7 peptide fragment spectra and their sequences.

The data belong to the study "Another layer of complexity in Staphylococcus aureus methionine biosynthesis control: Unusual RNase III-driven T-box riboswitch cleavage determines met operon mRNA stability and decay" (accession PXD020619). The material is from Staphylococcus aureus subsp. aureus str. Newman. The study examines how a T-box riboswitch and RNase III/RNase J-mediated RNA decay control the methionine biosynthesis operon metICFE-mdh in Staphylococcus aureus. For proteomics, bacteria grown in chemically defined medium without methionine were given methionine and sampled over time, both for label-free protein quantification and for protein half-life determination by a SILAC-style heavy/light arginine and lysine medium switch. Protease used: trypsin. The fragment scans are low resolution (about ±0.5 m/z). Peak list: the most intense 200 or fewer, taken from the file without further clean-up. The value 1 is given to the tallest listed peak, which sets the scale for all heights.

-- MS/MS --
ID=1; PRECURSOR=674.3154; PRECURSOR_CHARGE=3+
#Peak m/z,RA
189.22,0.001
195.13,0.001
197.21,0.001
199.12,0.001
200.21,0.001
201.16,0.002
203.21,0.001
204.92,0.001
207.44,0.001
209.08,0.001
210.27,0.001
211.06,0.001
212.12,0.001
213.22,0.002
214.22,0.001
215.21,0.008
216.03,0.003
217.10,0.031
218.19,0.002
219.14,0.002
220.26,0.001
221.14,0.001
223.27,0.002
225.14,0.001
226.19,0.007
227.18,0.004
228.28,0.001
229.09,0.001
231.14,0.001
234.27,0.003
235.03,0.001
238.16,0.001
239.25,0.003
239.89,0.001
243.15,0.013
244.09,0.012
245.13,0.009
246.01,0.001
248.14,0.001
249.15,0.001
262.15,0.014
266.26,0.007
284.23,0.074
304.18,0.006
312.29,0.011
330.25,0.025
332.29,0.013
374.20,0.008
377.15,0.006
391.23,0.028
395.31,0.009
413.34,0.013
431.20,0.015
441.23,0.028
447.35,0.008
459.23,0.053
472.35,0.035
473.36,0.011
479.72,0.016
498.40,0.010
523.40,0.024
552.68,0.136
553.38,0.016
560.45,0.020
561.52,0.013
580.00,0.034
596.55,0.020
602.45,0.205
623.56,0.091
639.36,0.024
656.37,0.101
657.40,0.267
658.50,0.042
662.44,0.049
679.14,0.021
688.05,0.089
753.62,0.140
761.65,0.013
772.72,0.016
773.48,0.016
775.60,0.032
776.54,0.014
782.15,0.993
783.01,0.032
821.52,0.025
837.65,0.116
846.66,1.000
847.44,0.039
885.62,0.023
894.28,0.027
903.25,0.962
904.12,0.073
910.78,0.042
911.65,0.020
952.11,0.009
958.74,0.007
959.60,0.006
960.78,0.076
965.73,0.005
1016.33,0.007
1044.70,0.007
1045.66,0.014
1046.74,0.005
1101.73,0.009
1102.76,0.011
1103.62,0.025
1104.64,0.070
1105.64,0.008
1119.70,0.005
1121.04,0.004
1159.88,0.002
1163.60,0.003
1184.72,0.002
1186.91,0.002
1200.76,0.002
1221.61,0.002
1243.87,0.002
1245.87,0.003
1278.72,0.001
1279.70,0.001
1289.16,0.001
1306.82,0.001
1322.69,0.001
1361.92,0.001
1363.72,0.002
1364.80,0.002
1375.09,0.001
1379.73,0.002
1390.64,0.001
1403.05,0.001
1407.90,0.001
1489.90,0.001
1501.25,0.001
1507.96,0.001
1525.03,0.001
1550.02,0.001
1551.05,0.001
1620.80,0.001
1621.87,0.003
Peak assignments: y(14)++ = 846.66, y(13)++ = 782.15, y(15)++ = 903.25, y(15)+++ = 602.45, y(12)++ = 753.62, y(14)-H2O++ = 837.65, y(10)++ = 623.56, y(11)++ = 688.05, y(16)++ = 960.78, y(2) = 284.23, b(4) = 459.23, y(4) = 472.35, y(9)++ = 580.00, b(13)++ = 775.60, b(2) = 217.10, b(4)-H2O = 441.23, b(3) = 330.25, y(6) = 821.52, y(4) M+1 = 473.36
Candidate: TDIEGMESLSHYWSTVR[+10.0083]
Confidence in the match: firm, 99%
Chemical formula: C81[13C]6H131N19[15N]4O30S | Mass error: +0.4 ppm | Protein match: Pyruvate carboxylase (pycA, A0A0H3JRU9) | Taxon: Staphylococcus aureus

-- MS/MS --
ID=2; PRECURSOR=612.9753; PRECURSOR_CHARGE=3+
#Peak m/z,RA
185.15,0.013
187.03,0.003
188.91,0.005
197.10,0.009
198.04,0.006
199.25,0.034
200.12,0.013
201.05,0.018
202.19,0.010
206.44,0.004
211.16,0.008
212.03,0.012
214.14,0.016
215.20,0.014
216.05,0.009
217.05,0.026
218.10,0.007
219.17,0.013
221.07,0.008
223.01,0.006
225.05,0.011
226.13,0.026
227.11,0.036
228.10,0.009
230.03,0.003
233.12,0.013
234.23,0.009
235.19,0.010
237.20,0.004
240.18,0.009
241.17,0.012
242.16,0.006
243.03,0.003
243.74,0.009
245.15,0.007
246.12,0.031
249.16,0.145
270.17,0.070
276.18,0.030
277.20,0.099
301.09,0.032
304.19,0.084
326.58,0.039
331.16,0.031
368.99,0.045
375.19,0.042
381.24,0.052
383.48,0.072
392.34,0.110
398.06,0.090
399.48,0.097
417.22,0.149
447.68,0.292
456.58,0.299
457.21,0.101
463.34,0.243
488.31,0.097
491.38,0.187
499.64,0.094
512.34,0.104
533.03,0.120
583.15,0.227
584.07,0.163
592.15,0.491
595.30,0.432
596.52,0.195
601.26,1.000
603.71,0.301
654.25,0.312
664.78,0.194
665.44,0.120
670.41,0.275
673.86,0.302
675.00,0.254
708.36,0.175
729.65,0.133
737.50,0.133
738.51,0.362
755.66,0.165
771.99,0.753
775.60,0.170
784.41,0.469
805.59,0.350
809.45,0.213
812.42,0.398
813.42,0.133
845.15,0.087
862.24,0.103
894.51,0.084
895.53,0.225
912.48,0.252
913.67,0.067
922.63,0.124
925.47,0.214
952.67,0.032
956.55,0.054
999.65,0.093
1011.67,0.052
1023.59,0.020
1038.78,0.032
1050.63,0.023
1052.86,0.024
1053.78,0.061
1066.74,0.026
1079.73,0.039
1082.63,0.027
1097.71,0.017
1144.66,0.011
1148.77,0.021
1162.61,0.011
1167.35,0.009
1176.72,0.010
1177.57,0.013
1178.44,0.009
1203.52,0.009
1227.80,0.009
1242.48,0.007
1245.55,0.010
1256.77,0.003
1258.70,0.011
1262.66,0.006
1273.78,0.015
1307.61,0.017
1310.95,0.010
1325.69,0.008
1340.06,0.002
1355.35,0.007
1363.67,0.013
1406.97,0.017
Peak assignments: y(14)-H2O++ = 771.99, y(11)++ = 592.15, y(7) = 784.41, y(5)-H2O = 595.30, b(7) = 812.42, b(5) = 654.25, y(12)++ = 673.86, b(11)-H2O++ = 603.71, y(8)++ = 456.58, y(6) = 670.41, y(8) = 912.48, b(8)++ = 463.34, b(8) = 925.47, b(4) = 491.38, b(14)-H2O++ = 775.60, a(2) = 249.16, b(7) M+1 = 813.42, y(10)-H2O++ = 533.03, b(3) = 392.34, y(4) = 512.34, y(15)++ = 862.24, b(2) = 277.20, y(8)-H2O = 894.51, y(2) = 270.17, y(8) M+1 = 913.67, y(3)-H2O = 381.24, b(4)++ = 246.12, y(10) = 1082.63
Candidate: LYDVYTGIQNGTLEDK[+8.0142]
Confidence in the match: firm, 99%
Chemical formula: C75[13C]6H125N17[15N]2O29 | Mass error: +0.4 ppm | Protein match: Probable branched-chain-amino-acid aminotransferase (ilvE, P63512) | Taxon: Staphylococcus aureus

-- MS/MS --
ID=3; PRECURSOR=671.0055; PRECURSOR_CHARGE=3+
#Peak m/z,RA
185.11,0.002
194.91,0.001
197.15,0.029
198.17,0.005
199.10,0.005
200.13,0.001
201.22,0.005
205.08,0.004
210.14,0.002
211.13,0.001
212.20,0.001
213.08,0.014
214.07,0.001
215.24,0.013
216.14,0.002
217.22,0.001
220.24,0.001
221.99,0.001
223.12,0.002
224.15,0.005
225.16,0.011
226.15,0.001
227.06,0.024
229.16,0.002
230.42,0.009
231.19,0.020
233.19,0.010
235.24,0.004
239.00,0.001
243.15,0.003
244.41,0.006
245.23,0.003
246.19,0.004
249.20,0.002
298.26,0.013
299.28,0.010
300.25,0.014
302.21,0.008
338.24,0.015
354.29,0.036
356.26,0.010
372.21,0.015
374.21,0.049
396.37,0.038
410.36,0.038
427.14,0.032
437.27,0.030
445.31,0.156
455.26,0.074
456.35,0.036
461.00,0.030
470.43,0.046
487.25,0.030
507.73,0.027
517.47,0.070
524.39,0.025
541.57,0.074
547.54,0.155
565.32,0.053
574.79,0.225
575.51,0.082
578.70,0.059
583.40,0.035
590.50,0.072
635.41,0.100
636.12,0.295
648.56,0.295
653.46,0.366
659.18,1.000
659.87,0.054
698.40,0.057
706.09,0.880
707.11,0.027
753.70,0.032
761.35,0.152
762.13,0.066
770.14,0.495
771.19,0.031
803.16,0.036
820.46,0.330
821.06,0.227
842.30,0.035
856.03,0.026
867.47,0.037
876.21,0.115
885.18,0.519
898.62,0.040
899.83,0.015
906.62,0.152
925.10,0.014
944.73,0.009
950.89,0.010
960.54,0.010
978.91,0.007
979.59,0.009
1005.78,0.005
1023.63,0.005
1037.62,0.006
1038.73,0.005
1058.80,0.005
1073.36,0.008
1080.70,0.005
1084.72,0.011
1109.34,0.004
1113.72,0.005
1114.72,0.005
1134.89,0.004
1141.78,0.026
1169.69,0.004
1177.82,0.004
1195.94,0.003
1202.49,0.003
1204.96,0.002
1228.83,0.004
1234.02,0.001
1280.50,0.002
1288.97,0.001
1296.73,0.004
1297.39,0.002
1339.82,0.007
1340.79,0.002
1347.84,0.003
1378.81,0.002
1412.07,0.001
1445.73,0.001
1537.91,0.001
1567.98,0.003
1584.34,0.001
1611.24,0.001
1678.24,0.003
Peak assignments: y(12)++ = 706.09, y(15)++ = 885.18, y(13)++ = 770.14, y(14)++ = 820.46, y(11)++ = 648.56, y(10)++ = 574.79, a(4) = 445.31, y(14)+++ = 547.54, y(13)-NH3++ or y(13)-H2O++ = 761.35, y(15)-H2O++ = 876.21, b(4)-H2O = 455.26, y(15)+++ = 590.50, y(9)++ = 517.47, b(6)-H2O = 698.40, y(4) = 470.43, y(7)++ = 396.37, b(3)-H2O = 354.29, b(5)-H2O = 583.40, y(8)++ = 461.00, y(5)-NH3 = 524.39
Candidate: EIETQDFDIEHLATAIR[+10.0083]
Confidence in the match: firm, 99%
Chemical formula: C81[13C]6H137N19[15N]4O31 | Mass error: +0.7 ppm | Protein match: site-specific DNA-methyltransferase (adenine-specific) (hsdM, A0A0H3K971) | Taxon: Staphylococcus aureus

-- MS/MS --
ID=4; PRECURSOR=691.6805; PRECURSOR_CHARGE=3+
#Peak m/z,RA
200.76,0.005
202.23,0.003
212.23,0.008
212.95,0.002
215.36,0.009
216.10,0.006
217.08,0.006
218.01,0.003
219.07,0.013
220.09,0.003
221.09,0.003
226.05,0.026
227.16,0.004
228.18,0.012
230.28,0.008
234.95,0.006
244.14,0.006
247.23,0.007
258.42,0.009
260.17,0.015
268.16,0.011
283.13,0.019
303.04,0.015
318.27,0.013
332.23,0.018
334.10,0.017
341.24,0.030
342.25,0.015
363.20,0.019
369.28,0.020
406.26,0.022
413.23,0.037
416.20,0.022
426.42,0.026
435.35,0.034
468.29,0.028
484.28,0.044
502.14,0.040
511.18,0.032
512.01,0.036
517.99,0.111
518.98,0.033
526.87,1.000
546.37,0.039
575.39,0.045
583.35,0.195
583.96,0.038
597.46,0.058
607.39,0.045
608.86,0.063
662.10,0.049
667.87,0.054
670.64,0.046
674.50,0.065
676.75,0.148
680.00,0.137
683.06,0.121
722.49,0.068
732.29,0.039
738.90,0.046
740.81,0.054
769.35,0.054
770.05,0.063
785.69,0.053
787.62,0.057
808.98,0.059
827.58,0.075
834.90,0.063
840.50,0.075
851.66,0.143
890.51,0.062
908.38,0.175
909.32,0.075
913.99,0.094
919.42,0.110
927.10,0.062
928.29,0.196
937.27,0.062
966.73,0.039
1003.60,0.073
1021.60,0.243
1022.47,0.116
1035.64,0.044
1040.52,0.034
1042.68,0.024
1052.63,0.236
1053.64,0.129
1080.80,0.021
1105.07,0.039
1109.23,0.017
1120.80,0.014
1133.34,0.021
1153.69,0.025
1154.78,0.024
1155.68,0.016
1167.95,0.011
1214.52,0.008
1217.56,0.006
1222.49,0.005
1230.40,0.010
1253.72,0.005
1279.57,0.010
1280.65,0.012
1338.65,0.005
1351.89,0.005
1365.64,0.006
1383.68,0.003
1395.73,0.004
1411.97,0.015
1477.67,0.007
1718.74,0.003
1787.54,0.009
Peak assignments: y(9)++ = 526.87, b(9) = 1021.60, y(9) = 1052.63, y(16)++ = 928.29, y(10)++ = 583.35, b(8) = 908.38, y(11)++ = 676.75, y(9) M+1 = 1053.64, b(9) M+1 = 1022.47, y(9)-H2O++ = 517.99, y(16)-H2O++ or y(16)-NH3++ = 919.42, b(8) M+1 = 909.32, y(7) = 827.58, b(9)-H2O = 1003.60, b(7) = 722.49, b(8)-H2O = 890.51, y(5) = 597.46, b(13)++ = 738.90, b(6)-H2O = 575.39, y(4) = 484.28, y(9)-NH3 = 1035.64, b(4) = 435.35
Candidate: AFDTTGEWLPQETLDTIK[+8.0142]
Confidence in the match: firm, 99%
Chemical formula: C87[13C]6H141N19[15N]2O32 | Mass error: +0.2 ppm | Protein match: Isocitrate dehydrogenase [NADP] (icd, P65099) | Taxon: Staphylococcus aureus

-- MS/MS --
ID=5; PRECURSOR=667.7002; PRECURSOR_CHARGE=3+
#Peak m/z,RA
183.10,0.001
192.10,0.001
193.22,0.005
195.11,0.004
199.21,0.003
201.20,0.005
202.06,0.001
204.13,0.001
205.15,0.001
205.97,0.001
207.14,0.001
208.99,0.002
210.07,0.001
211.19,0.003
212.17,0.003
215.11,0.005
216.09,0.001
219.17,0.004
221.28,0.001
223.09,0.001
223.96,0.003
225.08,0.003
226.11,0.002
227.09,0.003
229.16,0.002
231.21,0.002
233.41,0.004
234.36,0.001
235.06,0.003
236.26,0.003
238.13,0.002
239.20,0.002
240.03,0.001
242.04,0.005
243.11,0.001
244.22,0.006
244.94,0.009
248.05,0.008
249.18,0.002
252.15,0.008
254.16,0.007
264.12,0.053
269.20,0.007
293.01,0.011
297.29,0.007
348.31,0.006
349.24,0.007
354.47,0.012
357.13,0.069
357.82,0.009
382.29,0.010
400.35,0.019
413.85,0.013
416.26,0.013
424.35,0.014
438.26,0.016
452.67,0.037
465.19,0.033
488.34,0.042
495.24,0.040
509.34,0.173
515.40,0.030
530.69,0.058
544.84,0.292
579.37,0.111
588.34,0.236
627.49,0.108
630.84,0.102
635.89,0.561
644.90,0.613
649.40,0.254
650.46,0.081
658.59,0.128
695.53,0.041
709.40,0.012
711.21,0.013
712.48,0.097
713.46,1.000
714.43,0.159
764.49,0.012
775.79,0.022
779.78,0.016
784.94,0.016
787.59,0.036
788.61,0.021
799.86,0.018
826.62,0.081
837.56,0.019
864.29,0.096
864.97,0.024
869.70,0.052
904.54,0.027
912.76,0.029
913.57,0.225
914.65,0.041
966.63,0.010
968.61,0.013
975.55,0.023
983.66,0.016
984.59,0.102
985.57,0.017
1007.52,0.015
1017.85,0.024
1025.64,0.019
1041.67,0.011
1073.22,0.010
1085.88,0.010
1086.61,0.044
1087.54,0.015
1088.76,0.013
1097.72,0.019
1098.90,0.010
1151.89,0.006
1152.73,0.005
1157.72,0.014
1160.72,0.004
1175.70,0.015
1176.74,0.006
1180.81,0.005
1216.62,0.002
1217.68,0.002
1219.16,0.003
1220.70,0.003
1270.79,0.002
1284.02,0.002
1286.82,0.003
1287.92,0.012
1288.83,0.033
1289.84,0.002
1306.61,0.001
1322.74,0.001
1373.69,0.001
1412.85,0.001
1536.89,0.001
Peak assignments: y(7) = 713.46, b(11)++ = 644.90, b(11)-H2O++ = 635.89, b(9)++ = 544.84, b(10)++ = 588.34, y(9) = 913.57, b(8)++ = 509.34, y(7) M+1 = 714.43, b(10)-H2O++ = 579.37, y(10) = 984.59, y(8) = 826.62, y(7)++ = 357.13, b(2) = 264.12, y(16)++ = 869.70, y(9) M+1 = 914.65, b(7)++ = 452.67, b(11) = 1288.83, y(5) = 515.40, b(7) = 904.54, y(10) M+1 = 985.57, b(11) M+1 = 1289.84
Candidate: R[+10.0083]PK[+8.0142]PDYELASIPTVSSSK[+8.0142]
Confidence in the match: firm, 99%
Chemical formula: C69[13C]18H143N15[15N]8O29 | Mass error: -0.1 ppm | Protein match: Pyruvate carboxylase (pycA, A0A0H3JRU9) | Taxon: Staphylococcus aureus

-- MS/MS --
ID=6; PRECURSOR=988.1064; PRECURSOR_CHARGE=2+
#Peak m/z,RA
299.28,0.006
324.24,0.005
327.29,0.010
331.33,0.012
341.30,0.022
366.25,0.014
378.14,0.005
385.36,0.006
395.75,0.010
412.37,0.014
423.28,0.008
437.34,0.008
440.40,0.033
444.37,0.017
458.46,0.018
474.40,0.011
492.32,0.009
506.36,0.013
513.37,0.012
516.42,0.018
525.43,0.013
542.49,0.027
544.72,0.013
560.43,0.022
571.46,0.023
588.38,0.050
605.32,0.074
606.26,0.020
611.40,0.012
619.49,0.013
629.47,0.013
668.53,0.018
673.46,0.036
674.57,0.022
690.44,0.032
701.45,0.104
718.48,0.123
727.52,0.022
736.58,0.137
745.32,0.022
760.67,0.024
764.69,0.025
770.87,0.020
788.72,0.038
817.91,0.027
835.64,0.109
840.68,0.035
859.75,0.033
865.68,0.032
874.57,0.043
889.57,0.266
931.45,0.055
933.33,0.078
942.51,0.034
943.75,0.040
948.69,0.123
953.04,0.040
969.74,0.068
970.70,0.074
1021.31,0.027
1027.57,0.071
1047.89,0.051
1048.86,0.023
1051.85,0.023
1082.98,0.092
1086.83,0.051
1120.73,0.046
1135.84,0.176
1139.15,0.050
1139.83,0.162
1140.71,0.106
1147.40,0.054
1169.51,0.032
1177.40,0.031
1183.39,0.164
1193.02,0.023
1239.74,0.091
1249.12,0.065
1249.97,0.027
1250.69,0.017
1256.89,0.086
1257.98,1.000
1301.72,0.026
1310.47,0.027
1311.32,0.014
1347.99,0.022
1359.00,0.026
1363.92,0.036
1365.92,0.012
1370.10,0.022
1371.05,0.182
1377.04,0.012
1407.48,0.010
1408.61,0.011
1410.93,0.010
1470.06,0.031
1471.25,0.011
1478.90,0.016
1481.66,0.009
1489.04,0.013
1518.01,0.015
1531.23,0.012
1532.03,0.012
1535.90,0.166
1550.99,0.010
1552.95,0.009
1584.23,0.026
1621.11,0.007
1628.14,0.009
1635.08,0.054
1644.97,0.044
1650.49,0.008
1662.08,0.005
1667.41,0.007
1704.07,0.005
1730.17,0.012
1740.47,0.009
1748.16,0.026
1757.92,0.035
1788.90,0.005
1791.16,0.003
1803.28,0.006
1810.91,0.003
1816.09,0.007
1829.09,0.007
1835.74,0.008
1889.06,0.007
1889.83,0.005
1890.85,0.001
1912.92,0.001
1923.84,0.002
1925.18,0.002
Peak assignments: y(11) = 1257.98, y(12) = 1371.05, y(6) = 736.58, b(6) = 718.48, y(8) = 948.69, y(7) = 835.64, b(6)-NH3 = 701.45, b(11) = 1239.74, b(5) = 605.32, b(9) = 1027.57, y(9) = 1047.89, b(5)-NH3 = 588.38, b(15)-NH3 = 1644.97, a(6) = 690.44, y(13) = 1470.06, y(14) = 1584.23, y(9) M+1 = 1048.86, b(5) M+1 = 606.26, y(13) M+1 = 1471.25
Candidate: FMINVLPIVLVPLIVER[+10.0083]
Confidence in the match: firm, 99%
Chemical formula: C89[13C]6H161N17[15N]4O21S | Mass error: +0.2 ppm | Protein match: Uncharacterized protein (NWMN_0651, A0A0H3K7G8) | Taxon: Staphylococcus aureus

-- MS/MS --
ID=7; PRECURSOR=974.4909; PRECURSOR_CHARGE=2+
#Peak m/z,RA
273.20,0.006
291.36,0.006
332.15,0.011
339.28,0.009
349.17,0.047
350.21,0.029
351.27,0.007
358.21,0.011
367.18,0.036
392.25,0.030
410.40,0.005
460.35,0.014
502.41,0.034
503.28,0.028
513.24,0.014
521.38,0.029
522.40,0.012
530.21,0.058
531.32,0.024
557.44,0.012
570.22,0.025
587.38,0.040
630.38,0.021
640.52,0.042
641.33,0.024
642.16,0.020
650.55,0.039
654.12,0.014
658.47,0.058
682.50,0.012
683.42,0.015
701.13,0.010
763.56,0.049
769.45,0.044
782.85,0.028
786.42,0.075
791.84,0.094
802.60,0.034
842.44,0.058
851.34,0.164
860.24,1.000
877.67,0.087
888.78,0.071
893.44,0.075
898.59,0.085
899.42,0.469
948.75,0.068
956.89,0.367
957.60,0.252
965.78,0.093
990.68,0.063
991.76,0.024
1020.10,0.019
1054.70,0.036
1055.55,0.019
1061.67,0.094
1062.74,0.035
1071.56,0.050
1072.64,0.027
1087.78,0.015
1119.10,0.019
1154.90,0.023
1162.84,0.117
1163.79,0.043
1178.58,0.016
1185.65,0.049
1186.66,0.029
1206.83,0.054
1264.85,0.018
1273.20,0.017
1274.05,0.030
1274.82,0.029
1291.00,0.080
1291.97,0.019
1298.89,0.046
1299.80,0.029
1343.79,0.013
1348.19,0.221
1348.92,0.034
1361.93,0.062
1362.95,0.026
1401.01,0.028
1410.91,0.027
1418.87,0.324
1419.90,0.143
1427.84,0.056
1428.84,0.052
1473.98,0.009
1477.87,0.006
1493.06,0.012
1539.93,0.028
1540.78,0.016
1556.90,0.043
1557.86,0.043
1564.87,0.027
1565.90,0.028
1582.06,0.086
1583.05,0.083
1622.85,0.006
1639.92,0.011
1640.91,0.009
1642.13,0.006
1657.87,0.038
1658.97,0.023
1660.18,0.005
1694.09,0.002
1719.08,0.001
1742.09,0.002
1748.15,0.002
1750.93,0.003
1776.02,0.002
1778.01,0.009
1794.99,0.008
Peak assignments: y(15)++ = 860.24, y(13) = 1418.87, y(15)-H2O++ = 851.34, y(13) M+1 = 1419.90, y(10) = 1162.84, y(14)++ = 791.84, y(9) = 1061.67, precursor-H2O++ = 965.78, y(7) = 877.67, y(14) = 1582.06, y(14) M+1 = 1583.05, y(11) = 1291.00, b(7) = 786.42, y(8) = 990.68, y(12) = 1361.93, b(4) = 530.21, b(6) = 658.47, b(13) = 1427.84, b(13) M+1 = 1428.84, b(10) = 1071.56, y(6) = 763.56, b(11) = 1185.65, b(3)-H2O = 349.17, b(12) = 1298.89, b(7)-NH3 = 769.45, y(10) M+1 = 1163.79, b(14) = 1556.90, b(14) M+1 = 1557.86, b(6)-H2O = 640.52, b(5) = 587.38, y(5) = 650.55, b(15) = 1657.87, b(10)-NH3 = 1054.70, b(3) = 367.18, y(9) M+1 = 1062.74, a(4) = 502.41, y(3) = 392.25, y(4) = 521.38, b(11) M+1 = 1186.66, b(12) M+1 = 1299.80, b(14)-NH3 = 1539.93, y(13)-H2O = 1401.01, b(13)-NH3 = 1410.91, b(10) M+1 = 1072.64, y(12) M+1 = 1362.95, b(5)-NH3 = 570.22, b(4) M+1 = 531.32, y(8) M+1 = 991.76, b(15) M+1 = 1658.97, a(6) = 630.38, y(11) M+1 = 1291.97, b(10)-NH3 M+1 = 1055.55, b(14)-NH3 M+1 = 1540.78, y(4) M+1 = 522.40
Candidate: NDHYGAQTALNLEETK[+8.0142]K[+8.0142]
Confidence in the match: firm, 99%
Chemical formula: C70[13C]12H130N20[15N]4O30 | Mass error: +0.2 ppm | Protein match: 2-isopropylmalate synthase (leuA, A6QIQ3) | Taxon: Staphylococcus aureus